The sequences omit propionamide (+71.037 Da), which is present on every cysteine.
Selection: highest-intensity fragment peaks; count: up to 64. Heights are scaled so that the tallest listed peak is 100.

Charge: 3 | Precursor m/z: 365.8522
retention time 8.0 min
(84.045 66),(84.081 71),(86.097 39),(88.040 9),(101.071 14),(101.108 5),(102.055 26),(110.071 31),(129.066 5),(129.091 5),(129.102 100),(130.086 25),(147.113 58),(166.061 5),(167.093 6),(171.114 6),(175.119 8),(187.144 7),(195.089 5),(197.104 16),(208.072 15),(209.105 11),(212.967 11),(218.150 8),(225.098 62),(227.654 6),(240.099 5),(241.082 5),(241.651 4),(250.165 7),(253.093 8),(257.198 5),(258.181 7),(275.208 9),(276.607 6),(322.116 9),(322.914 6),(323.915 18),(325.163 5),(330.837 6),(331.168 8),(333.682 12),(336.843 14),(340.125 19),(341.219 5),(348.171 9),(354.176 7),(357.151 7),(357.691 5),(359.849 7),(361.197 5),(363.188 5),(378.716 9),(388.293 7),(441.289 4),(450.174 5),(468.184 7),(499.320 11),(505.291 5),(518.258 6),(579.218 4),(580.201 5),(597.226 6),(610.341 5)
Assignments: y(1) (147.113); y(2) (275.208); y(3) (388.293); y(4) (499.320); y(4)^2 (250.165); y(6)^2 (378.716); y(8)^3 (336.843); b(2) (225.098); b(3) (340.125); b(4) (468.184); b(5) (597.226); y(1)-H2O (129.102); y(1)-NH3 (130.086); y(2)-H2O (257.198); y(2)-NH3 (258.181); y(4)-NH3^2 (241.651); b(3)-H2O (322.116); b(4)-H2O (450.174); b(5)-H2O (579.218); b(5)-NH3 (580.201); a(2) (197.104); precursor-H2O^3 (359.849); imm E-H2O (84.045); imm K-NH3 (84.081); imm L/I (86.097); imm D (88.040); imm Q (101.071); imm K (101.108); imm E (102.055); imm H (110.071)
Candidate sequences:
  SHDQEQ[-17.0265]LKK	high
Calculated mass: 1094.5356 Da
Mass error: -0.8 ppm
Intensity explained: 73%
Cleavages seen: 8 of 8
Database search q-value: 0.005
Protein's organism: Bos taurus
Precursor neutral mass: 1094.535 Da
Stretches of unproven order: none

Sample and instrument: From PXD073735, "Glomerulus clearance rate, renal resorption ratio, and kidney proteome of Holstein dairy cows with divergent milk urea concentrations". The sample analysed here came from Bos taurus. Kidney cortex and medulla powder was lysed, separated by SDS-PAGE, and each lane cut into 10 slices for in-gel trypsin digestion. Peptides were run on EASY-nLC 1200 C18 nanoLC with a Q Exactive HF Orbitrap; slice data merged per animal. Experimental condition: strain: German Holstein; material: kidney cortex and medulla; medium: total mixed ration, 15% crude protein. Proteins were proteolysed with trypsin. Instrument: Q Exactive HF.